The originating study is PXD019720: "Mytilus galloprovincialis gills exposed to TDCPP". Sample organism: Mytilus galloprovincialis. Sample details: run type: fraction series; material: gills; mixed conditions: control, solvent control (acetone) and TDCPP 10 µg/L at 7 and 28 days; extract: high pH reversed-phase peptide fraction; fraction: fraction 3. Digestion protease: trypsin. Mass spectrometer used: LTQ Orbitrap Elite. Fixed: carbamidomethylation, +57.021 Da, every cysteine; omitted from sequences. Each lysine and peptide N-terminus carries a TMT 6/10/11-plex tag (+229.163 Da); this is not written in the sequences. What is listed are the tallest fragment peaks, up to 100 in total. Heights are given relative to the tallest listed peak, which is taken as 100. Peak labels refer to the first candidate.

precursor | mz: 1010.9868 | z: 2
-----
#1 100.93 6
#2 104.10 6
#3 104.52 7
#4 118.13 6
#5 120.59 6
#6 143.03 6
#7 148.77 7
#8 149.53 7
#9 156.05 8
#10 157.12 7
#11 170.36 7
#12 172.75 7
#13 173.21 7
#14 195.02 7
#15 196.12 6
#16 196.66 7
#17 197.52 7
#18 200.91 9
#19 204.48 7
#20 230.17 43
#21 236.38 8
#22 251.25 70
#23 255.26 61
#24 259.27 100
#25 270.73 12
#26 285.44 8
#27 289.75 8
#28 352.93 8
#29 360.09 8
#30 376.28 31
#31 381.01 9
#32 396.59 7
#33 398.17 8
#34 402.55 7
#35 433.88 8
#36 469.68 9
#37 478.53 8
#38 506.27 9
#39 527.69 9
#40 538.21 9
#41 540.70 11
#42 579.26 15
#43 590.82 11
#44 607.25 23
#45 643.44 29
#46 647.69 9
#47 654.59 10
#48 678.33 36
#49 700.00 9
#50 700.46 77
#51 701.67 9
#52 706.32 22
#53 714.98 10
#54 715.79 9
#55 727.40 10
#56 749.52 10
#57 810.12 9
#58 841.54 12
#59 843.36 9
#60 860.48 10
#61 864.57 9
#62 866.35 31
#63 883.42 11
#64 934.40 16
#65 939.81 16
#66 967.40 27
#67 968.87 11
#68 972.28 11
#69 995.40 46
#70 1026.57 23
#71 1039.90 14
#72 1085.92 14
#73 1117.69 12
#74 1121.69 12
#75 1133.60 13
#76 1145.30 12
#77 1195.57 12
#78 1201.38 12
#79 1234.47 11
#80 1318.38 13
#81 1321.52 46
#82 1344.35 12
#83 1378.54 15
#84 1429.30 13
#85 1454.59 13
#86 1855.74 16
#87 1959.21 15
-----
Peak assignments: [(376.28, "y1 +K"), (643.44, "y4 +PGI"), (700.46, "y5 +G"), (1026.57, "y8 +PND"), (607.25, "b3 +GCC"), (706.32, "b4 +V"), (866.35, "b5 +C"), (995.40, "b6 +E"), (1321.52, "b9 +PND"), (1378.54, "b10 +G"), (579.26, "a3"), (678.33, "a4"), (967.40, "a6"), (230.17, "tag ion")]
Proposed peptide: GCCVCEPNDGPGIK
Reliability: very high
Next best: nothing close
Modifications: only the fixed ones; Chemical formula: C77[13C]8H139N21[15N]2O27S3; Calculated mass: 2019.9582 Da; Bond coverage: 7 of 13; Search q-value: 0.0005; Order not shown by the fragments: G1-C3, P7-D9, P11-I13